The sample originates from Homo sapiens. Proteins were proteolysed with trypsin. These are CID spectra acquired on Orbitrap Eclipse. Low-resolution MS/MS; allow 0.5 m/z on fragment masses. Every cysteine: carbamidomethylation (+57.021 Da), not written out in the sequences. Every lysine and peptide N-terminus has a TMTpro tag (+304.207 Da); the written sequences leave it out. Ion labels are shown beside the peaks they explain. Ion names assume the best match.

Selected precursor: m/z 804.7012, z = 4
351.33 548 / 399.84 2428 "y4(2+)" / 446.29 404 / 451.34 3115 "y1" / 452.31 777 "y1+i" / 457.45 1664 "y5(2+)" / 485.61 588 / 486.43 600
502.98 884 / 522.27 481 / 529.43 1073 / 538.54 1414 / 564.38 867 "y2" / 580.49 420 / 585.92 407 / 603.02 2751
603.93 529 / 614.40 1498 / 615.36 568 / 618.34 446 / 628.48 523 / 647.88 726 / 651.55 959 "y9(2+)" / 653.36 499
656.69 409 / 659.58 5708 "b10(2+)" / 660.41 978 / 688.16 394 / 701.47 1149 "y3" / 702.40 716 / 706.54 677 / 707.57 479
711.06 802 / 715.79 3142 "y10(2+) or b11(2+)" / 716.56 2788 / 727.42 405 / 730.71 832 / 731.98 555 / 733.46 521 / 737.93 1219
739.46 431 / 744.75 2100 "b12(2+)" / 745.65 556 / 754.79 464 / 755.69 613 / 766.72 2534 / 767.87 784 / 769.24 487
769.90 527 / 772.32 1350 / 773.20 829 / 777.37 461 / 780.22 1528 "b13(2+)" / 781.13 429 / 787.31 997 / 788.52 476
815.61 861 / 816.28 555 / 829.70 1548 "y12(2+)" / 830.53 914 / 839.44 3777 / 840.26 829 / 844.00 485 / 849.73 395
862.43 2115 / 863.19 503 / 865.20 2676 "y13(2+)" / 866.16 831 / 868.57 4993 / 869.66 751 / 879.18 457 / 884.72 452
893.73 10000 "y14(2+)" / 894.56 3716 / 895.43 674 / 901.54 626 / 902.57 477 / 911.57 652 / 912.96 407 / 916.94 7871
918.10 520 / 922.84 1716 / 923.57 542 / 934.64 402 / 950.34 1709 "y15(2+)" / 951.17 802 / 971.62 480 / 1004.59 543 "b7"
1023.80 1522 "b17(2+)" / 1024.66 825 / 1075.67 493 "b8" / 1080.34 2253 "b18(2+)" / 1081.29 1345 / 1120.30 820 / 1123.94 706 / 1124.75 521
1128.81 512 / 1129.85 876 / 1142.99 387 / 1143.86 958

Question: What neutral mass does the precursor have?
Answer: Applying (m/z − 1.00728) × 4 yields 3214.776 Da.

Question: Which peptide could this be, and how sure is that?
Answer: VTSEVALAEILGADLQMLSGDPHLK
Chance of being right: 99%

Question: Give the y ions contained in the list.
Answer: y1, y2, y3, y4, y5, y9, y12, y13, y14 and y15.

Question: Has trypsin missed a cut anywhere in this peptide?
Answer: Missed cleavages: none.

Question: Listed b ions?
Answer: b7, b8, b10, b12, b13, b17 and b18.

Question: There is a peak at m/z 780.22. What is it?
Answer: Peak at m/z 780.22, assigned b13(2+): the first 13 residues (VTSEVALAEILGA), charge 2+.